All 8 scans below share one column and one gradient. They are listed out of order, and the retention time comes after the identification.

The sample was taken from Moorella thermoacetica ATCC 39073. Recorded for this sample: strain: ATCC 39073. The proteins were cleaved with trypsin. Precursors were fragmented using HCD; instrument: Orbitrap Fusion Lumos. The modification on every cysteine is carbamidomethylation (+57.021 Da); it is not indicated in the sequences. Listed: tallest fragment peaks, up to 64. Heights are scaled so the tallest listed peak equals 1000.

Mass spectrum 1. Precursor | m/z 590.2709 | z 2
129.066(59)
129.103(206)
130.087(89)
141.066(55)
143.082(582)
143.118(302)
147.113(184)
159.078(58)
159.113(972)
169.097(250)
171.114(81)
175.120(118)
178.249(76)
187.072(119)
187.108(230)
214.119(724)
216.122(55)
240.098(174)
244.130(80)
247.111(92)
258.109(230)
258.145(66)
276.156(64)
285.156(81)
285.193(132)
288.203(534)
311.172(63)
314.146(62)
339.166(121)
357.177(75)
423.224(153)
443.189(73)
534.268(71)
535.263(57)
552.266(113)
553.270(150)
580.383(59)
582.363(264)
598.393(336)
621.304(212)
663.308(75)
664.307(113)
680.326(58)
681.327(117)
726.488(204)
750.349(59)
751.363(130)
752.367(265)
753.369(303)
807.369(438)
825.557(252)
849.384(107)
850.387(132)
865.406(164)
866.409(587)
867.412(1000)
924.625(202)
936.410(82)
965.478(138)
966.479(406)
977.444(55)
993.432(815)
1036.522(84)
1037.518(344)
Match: SVGEGESMDIR, probability 99%
Assigned peaks:
  175.120 y1
  288.203 y2
  534.268 y4
  621.304 y5
  750.349 y6
  807.369 y7
  936.410 y8
  993.432 y9
  187.108 b2
  244.130 b3
  169.097 b2-H2O
  159.113 a2
Further peaks fit a co-eluting peptide: AAAVNAQEFEK, 2+, precursor 589.30. Ions: b2 143.082, y1 147.113, b3 214.119, y2 276.156, y3 423.224, y4 552.266, y5 680.326, y6 751.363, y7 865.406
Retention time: 30.7 min

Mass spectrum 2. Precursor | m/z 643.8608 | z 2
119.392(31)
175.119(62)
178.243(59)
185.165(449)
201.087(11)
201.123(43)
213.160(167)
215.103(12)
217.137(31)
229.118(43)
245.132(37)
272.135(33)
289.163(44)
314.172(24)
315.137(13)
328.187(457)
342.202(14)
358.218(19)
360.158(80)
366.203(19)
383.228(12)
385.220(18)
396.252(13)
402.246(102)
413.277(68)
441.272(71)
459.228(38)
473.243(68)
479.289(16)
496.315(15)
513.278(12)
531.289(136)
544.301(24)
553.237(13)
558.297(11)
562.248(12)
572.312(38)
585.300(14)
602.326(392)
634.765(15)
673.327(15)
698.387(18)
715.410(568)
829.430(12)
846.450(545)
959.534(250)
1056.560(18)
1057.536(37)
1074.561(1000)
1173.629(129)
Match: IVDLMLAELNR, probability 99%
Assigned peaks:
  175.119 y1
  289.163 y2
  402.246 y3
  531.289 y4
  602.326 y5
  715.410 y6
  846.450 y7
  959.534 y8
  1074.561 y9
  1173.629 y10
  213.160 b2
  328.187 b3
  441.272 b4
  572.312 b5
  272.135 y2-NH3
  385.220 y3-NH3
  513.278 y4-H2O
  585.300 y5-NH3
  698.387 y6-NH3
  829.430 y7-NH3
  1056.560 y9-H2O
  1057.536 y9-NH3
  185.165 a2
  413.277 a4
  201.087 AE internal
  201.123 DL-CO internal
  215.103 VD internal
  217.137 LM-CO internal
  229.118 DL internal
  245.132 LM internal
  314.172 LAE internal
  358.218 LML internal
  360.158 DLM internal
  459.228 VDLM internal
  473.243 DLML internal
Retention time: 89.2 min

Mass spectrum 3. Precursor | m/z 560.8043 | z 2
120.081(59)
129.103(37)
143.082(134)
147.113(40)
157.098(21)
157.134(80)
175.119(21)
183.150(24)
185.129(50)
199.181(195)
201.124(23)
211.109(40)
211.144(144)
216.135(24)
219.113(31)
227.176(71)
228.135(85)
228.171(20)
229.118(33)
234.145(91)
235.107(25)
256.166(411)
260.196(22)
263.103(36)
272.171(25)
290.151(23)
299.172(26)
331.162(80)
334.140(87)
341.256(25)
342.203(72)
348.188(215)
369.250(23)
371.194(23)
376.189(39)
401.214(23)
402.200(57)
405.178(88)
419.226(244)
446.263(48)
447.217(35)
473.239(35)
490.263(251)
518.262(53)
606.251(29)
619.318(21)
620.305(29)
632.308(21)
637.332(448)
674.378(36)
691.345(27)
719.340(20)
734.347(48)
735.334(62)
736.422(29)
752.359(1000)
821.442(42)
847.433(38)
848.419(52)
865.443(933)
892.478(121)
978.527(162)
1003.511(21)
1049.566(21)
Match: AAILDFAANSK, probability 99%
Assigned peaks:
  147.113 y1
  234.145 y2
  348.188 y3
  419.226 y4
  490.263 y5
  637.332 y6
  752.359 y7
  865.443 y8
  978.527 y9
  1049.566 y10
  143.082 b2
  256.166 b3
  369.250 b4
  129.103 y1-H2O
  216.135 y2-H2O
  331.162 y3-NH3
  401.214 y4-H2O
  402.200 y4-NH3
  473.239 y5-NH3
  619.318 y6-H2O
  620.305 y6-NH3
  734.347 y7-H2O
  735.334 y7-NH3
  847.433 y8-H2O
  848.419 y8-NH3
  228.171 a3
  341.256 a4
  157.134 AI-CO internal
  185.129 AI internal
  199.181 IL-CO internal
  201.124 LD-CO internal
  219.113 FA internal
  227.176 IL internal
  229.118 LD internal
  235.107 DF-CO internal
  263.103 DF internal
  290.151 FAA internal
  334.140 DFA internal
  342.203 ILD internal
  376.189 LDF internal
  405.178 DFAA internal
  120.081 F immonium
Retention time: 59.1 min

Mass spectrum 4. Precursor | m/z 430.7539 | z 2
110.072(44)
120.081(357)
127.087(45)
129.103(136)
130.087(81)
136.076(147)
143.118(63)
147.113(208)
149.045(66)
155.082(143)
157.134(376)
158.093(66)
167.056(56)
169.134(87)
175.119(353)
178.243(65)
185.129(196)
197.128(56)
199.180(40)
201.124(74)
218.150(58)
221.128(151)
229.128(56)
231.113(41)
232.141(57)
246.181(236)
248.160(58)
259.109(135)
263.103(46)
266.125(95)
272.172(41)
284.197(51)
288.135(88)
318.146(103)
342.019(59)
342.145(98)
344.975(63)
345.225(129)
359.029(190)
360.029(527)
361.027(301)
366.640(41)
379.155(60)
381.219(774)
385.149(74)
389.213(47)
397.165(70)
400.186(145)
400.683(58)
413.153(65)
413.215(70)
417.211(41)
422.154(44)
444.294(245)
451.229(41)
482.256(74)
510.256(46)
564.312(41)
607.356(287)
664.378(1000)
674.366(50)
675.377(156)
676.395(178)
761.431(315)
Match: VPGYVLGR, probability 99%
Assigned peaks:
  175.119 y1
  232.141 y2
  345.225 y3
  444.294 y4
  607.356 y5
  664.378 y6
  761.431 y7
  381.219 y7++
  197.128 b2
  417.211 b4
  158.093 y1-NH3
  169.134 a2
  318.146 PGY internal
  136.076 Y immonium
Retention time: 37.4 min

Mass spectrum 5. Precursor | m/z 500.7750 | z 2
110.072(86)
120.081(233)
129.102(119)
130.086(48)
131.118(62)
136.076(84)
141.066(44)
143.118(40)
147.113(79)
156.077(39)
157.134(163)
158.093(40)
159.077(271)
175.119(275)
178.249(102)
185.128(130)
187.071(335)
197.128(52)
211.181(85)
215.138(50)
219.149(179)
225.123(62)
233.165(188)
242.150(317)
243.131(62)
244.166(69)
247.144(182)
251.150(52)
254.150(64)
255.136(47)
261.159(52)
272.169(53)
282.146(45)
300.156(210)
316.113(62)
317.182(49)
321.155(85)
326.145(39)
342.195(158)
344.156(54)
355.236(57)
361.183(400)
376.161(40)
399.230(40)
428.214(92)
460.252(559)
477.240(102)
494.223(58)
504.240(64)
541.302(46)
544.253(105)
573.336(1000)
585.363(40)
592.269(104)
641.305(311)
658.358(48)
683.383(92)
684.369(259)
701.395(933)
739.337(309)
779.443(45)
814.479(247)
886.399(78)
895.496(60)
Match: DALQLVGER, probability 99%
Assigned peaks:
  175.119 y1
  361.183 y3
  460.252 y4
  573.336 y5
  701.395 y6
  814.479 y7
  187.071 b2
  300.156 b3
  428.214 b4
  541.302 b5
  158.093 y1-NH3
  344.156 y3-NH3
  683.383 y6-H2O
  684.369 y6-NH3
  342.195 y6-H2O++
  399.230 y7-NH3++
  282.146 b3-H2O
  159.077 a2
  157.134 AL-CO internal
  185.128 AL internal
  242.150 LQ internal
  355.236 LQL internal
Retention time: 54.1 min

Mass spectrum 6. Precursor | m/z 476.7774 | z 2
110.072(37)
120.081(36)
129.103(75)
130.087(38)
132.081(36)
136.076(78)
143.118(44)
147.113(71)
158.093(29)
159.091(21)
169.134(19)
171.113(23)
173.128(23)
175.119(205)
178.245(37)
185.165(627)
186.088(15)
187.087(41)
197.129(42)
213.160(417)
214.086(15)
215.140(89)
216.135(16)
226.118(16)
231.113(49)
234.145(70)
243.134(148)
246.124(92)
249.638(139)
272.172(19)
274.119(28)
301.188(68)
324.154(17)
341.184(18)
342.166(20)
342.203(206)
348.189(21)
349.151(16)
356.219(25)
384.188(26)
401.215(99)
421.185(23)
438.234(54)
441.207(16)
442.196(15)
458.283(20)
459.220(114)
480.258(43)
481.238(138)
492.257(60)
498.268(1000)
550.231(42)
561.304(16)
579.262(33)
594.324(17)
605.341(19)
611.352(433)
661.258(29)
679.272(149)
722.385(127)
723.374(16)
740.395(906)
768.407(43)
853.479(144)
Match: VLELPPER, probability 99%
Assigned peaks:
  175.119 y1
  401.215 y3
  498.268 y4
  249.638 y4++
  611.352 y5
  740.395 y6
  853.479 y7
  213.160 b2
  342.203 b3
  158.093 y1-NH3
  384.188 y3-NH3
  480.258 y4-H2O
  481.238 y4-NH3
  594.324 y5-NH3
  722.385 y6-H2O
  723.374 y6-NH3
  185.165 a2
  215.140 LE-CO internal
  243.134 LE internal
  324.154 PPE internal
  356.219 LEL internal
Further peaks fit a co-eluting peptide: NAYIPGYR, 2+, precursor 477.25. Ions: b2 186.088, b3 349.151, y4 492.257, y5 605.341, y6 768.407
Retention time: 40.3 min

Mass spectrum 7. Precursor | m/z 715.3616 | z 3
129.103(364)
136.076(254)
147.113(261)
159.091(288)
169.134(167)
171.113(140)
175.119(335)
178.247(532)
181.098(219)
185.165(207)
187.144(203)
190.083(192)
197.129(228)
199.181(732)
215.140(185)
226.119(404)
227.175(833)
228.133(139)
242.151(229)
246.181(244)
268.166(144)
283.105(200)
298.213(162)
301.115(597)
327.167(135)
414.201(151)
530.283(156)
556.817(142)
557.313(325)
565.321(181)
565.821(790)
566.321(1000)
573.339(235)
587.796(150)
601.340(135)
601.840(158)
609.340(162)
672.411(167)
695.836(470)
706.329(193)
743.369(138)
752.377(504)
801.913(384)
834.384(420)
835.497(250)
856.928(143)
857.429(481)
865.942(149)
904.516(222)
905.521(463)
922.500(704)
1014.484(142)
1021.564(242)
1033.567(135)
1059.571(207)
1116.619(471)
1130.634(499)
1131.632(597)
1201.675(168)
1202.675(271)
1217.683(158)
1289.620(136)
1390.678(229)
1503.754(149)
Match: DGQLQVLTDDHSYVGELVR, probability 99%
Assigned peaks:
  175.119 y1
  573.339 y5
  672.411 y6
  922.500 y8
  1059.571 y9
  530.283 y9++
  587.796 y10++
  1289.620 y11
  1390.678 y12
  695.836 y12++
  1503.754 y13
  752.377 y13++
  801.913 y14++
  865.942 y15++
  301.115 b3
  414.201 b4
  743.369 y13-H2O++
  856.928 y15-H2O++
  857.429 y15-NH3++
  283.105 b3-H2O
  136.076 Y immonium
Retention time: 88.9 min

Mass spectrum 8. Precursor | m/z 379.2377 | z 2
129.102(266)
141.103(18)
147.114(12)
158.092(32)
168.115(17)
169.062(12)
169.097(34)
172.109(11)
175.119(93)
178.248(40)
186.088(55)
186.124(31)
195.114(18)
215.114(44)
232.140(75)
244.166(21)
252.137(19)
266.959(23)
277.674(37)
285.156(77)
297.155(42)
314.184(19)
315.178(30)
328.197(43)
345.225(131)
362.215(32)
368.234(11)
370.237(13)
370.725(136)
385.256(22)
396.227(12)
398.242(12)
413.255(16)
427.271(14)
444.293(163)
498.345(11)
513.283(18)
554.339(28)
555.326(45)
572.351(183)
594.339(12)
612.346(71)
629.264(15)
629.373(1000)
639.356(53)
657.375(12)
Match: KGQVIGR, probability 99%
Assigned peaks:
  175.119 y1
  232.140 y2
  345.225 y3
  444.293 y4
  572.351 y5
  629.373 y6
  186.124 b2
  314.184 b3
  413.255 b4
  158.092 y1-NH3
  215.114 y2-NH3
  328.197 y3-NH3
  427.271 y4-NH3
  555.326 y5-NH3
  612.346 y6-NH3
  168.115 b2-H2O
  169.097 b2-NH3
  297.155 b3-NH3
  396.227 b4-NH3
  385.256 a4
  370.237 precursor-H2O++
  370.725 precursor-NH3++
  186.088 GQ internal
  285.156 GQV internal
  398.242 GQVI internal
Retention time: 7.9 min